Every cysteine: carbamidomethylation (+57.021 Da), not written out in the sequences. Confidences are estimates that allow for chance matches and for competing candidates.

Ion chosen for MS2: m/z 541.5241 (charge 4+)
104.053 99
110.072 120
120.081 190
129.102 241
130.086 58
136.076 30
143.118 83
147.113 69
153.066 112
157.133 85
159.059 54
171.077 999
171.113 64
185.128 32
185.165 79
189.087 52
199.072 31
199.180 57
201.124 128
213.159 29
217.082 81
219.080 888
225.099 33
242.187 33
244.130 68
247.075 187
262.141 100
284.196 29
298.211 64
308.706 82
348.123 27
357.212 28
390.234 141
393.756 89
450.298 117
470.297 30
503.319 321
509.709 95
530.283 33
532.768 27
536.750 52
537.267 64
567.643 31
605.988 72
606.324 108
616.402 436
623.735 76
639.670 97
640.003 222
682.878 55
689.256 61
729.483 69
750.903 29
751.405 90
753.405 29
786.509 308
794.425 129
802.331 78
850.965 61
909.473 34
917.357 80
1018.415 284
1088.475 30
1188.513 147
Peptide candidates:
1) DMTDISHGYEDLGLLLKDK (confident, 99%)
Mods: none
Elemental formula: C94H151N23O33S
Explained intensity: 64%
Bond coverage: 13 of 18
Protein: Dystonin (DST, Q03001)
Location: 4486-4504
Protein's organism: Homo sapiens
Observed mass: 2162.067 Da
Order not fixed by the main ion series: D1-M2, H7-D11
Annotated peaks: 104.053 -> immonium M, 110.072 -> immonium H, 129.102 -> y(1)-18, 130.086 -> y(1)-17, 136.076 -> immonium Y, 143.118 -> internal-LG-28, 147.113 -> y(1), 171.113 -> internal-LG, 189.087 -> internal-TD-28, 199.072 -> internal-TD-18, 201.124 -> internal-IS, 217.082 -> internal-TD, 219.080 -> a(2), 225.099 -> internal-SH, 242.187 -> internal-LK, 244.130 -> y(2)-18, 247.075 -> b(2), 262.141 -> y(2), 284.196 -> internal-LGL, 308.706 -> y(5)^2, 348.123 -> b(3), 357.212 -> internal-LKD, 390.234 -> y(3), 393.756 -> y(7)^2, 450.298 -> y(8)^2, 470.297 -> internal-LLKD, 503.319 -> y(4), 537.267 -> parent-17^4, 567.643 -> y(15)^3, 605.988 -> y(16)^3, 606.324 -> y(16)^3 iso1, 616.402 -> y(5), 623.735 -> b(11)-18^2, 639.670 -> y(17)^3, 640.003 -> y(17)^3 iso1, 729.483 -> y(6), 750.903 -> y(13)^2, 786.509 -> y(7), 794.425 -> y(14)^2, 850.965 -> y(15)^2

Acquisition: Origin (species): Homo sapiens. Experimental condition: extract: whole proteome; method: triplex SILAC (light/medium/heavy), basic reversed-phase fractionation, Q Exactive; silac mix: light DMSO, medium lenalidomide 1 uM, heavy lenalidomide 10 uM; fraction: 08. Protein digestion was performed with trypsin. Fragmentation technique: HCD.